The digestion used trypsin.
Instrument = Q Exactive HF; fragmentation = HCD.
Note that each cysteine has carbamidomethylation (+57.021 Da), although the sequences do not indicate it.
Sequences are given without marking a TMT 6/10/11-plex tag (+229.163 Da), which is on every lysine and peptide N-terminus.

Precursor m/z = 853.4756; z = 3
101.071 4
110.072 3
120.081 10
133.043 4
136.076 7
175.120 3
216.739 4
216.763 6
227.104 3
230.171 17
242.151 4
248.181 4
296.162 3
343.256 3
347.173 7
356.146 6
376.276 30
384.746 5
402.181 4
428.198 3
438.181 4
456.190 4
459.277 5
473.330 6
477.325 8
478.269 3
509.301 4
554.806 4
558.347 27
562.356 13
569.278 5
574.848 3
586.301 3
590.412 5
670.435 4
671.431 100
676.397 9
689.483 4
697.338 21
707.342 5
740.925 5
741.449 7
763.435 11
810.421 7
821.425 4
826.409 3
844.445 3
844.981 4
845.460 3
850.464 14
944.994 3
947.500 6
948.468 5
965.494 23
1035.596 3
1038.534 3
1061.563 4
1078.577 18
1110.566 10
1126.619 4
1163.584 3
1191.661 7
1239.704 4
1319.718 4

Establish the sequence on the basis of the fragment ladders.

A neutral mass of 2557.405 Da follows from the precursor at m/z 853.4756 with charge 3+.

y ladder, starting at 19.018 for water plus a proton, read from the C-terminus:
y1 376.276: +357.258 = K(+229.16)
y2 562.356: +186.080 = W
y3 676.397: +114.041 = N
y4 763.435: +87.038 = S
y5 850.464: +87.029 = S
y6 965.494: +115.030 = D
y7 1078.577: +113.083 = L/I
y8 1191.661: +113.084 = L/I
y9 1319.718: +128.057 = Q
How far from the last y ion to MH+? 1238.69 = a gap of unknown composition

Reading from the N-terminal end, the b series starts at a proton (1.007):
b ion 459.277: +458.270 = a gap consistent with Q + T, after taking off the terminal +229.16
b ion 558.347: +99.070 = V
b ion 671.431: +113.084 = L/I
b ion 1126.619: +455.188 = a gap of unknown composition
b ion 1239.704: +113.085 = L/I

Combined: {458.270}VL{455.188}LQLLDSSNWK. These steps give only the mass of each gap. L is written for L/I.

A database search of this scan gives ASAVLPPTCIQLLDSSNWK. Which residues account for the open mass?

(tmt)-ASA accounts for the 458.270 gap (calc. 458.269).
PPTC(cam) accounts for the 455.188 gap (calc. 455.184).
Its calculated mass is 2557.398 Da, and the precursor gives 2557.405.

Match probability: 0.99
Identified fragments: 101.071: immonium Q; 133.043: immonium C(cam); 230.171: tag ion; 242.151: int IQ; 296.162: int PPT; 376.276: y1; 402.181: int CIQ; 456.190: int PPTC; 459.277: b3; 558.347: b4; 562.356: y2; 569.278: int PPTCI; 671.431: b5; 676.397: y3; 697.338: int PPTCIQ; 763.435: y4; 850.464: y5; 948.468: y6-NH3; 965.494: y6; 1078.577: y7; 1126.619: b9; 1191.661: y8; 1239.704: b10; 1319.718: y9